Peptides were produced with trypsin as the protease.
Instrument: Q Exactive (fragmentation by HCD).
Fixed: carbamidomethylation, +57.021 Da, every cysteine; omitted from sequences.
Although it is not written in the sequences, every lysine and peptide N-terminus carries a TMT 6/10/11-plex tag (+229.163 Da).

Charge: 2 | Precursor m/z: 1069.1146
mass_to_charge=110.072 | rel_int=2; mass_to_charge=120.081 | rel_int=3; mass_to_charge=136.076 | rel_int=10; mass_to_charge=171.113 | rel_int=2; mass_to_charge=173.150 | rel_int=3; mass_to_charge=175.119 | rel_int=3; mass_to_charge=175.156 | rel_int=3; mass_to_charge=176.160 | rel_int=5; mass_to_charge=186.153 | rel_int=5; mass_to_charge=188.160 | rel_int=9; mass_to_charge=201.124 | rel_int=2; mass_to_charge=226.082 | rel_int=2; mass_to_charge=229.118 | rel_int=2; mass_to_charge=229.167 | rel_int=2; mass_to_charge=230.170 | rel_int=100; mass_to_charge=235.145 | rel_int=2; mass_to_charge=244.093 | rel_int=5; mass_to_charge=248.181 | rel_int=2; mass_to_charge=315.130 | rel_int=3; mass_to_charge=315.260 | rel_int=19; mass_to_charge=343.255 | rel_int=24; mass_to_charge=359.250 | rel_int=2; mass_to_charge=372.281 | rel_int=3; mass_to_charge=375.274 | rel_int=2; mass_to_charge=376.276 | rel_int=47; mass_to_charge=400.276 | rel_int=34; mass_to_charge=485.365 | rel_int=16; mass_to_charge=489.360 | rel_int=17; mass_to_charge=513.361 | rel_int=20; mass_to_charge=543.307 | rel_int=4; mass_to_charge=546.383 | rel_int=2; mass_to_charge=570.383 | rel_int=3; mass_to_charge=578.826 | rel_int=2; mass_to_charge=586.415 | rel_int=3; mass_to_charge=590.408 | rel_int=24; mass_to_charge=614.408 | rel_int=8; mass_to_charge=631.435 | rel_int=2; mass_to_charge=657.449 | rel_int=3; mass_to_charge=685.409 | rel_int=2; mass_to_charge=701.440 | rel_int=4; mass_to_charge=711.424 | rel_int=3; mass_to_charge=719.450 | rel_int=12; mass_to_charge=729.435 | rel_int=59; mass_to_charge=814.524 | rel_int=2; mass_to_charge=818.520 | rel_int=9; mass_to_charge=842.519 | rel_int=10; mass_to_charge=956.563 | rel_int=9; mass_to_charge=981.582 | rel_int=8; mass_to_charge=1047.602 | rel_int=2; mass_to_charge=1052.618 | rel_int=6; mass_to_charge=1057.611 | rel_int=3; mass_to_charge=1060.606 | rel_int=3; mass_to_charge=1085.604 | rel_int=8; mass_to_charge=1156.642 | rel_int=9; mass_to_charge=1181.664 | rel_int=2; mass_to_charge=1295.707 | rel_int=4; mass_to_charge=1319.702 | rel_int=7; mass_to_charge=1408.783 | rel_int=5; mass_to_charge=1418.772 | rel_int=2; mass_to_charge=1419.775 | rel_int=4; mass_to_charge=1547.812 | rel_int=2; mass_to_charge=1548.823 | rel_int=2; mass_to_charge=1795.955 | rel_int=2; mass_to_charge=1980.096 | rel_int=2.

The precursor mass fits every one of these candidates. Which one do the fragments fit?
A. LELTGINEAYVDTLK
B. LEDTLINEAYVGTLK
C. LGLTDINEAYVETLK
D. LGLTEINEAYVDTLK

LGLTDINEAYVETLK, candidate C.

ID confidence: almost certain, 99%
Peak annotations: y(1) (376.276), y(2) (489.360), y(3) (590.408), y(4) (719.450), y(5) (818.520), y(6) (981.582), y(7) (1052.618), y(8) (1181.664), y(9) (1295.707), y(10) (1408.783), b(1) (343.255), b(2) (400.276), b(3) (513.361), b(4) (614.408), b(5) (729.435), b(6) (842.519), b(7) (956.563), b(8) (1085.604), b(9) (1156.642), b(10) (1319.702), b(11) (1418.772), b(12) (1547.812), y(1)-NH3 (359.250), y(4)-H2O (701.440), b(5)-H2O (711.424), a(1) (315.260), a(2) (372.281), a(3) (485.365), a(4) (586.415), a(6) (814.524), a(8) (1057.611), parent-NH3 2+ (1060.606), int. GL (171.113), int. DI-CO (201.124), int. NE-H2O (226.082), int. DI (229.118), int. NE (244.093), int. NEA (315.130), immonium Y (136.076), intact tag (230.170), b(12) M+1 (1548.823)